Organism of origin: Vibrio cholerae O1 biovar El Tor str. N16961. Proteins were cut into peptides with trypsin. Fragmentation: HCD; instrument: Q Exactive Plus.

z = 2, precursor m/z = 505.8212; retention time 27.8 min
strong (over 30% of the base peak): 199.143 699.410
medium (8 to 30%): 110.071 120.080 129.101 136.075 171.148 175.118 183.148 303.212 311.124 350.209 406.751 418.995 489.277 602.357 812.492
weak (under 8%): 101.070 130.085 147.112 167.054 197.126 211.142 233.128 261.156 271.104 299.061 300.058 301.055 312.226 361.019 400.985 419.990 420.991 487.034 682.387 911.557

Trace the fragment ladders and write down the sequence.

Precursor: m/z 505.8212; charge: 2+; neutral mass: 1009.628 Da.

The y series is read from the C-terminus and starts from water plus a proton (19.018):
y1 175.118: +156.100 = R
y2 303.212: +128.094 = K
y 489.277: +186.065 = possibly W, or A + D, or E + G (order not shown)
y 602.357: +113.080 = L/I
y 699.410: +97.053 = P
y 812.492: +113.082 = L/I
y 911.557: +99.065 = V
Delta mass, final y ion to intact peptide (MH+): 99.08 = V

Reading from the N-terminal end, the b series starts at a proton (1.007):
b2 199.143: +198.136 = perhaps V + V
b3 312.226: +113.083 = L/I

Result: VVLPL[gap 186.065]KR, incomplete where a mass is shown. Mass does not tell L from I, so L stands for either.

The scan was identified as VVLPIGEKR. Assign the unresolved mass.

186.065: GE, 186.064 by calculation
Its calculated mass is 1009.628 Da, and the precursor gives 1009.628.

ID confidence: 99%
Ion assignments: 175.118 [y1 +R]; 303.212 [y2 +K]; 489.277 [y4 +GE]; 602.357 [y5 +I]; 699.410 [y6 +P]; 350.209 [y6²⁺]; 812.492 [y7 +L]; 406.751 [y7²⁺]; 911.557 [y8 +V]; 199.143 [b2 +VV]; 312.226 [b3 +L]; 682.387 [y6-NH3]; 171.148 [a2]; 183.148 [internal LP-CO]; 211.142 [internal LP]